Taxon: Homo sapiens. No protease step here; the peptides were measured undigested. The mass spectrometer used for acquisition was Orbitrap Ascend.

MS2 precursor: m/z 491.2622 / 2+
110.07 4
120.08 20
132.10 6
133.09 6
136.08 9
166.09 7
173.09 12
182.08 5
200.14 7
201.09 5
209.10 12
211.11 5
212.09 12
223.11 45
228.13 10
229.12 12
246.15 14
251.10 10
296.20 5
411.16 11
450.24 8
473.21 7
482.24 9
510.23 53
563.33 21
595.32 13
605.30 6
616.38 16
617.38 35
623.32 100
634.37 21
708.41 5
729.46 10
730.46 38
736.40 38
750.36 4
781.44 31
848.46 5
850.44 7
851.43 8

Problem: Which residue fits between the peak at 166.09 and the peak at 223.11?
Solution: They sit 57.02 apart, and that matches glycine (G) (residue mass 57.02).

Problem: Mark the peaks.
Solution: 166.09 [y1]; 223.11 [y2]; 450.24 [y4]; 563.33 [y5]; 634.37 [y6]; 781.44 [y7]; 201.09 [b2]; 173.09 [a2]; 120.08 [immonium F]

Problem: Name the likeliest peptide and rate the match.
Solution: AEFALARGF (confidence 0.99)
Looks chimeric with: HASDVLLNL (2+), giving 132.10 [y1]; 209.10 [b2]; 246.15 [y2]; 411.16 [b4]; 510.23 [b5]; 623.32 [b6]; 736.40 [b7]; 850.44 [b8]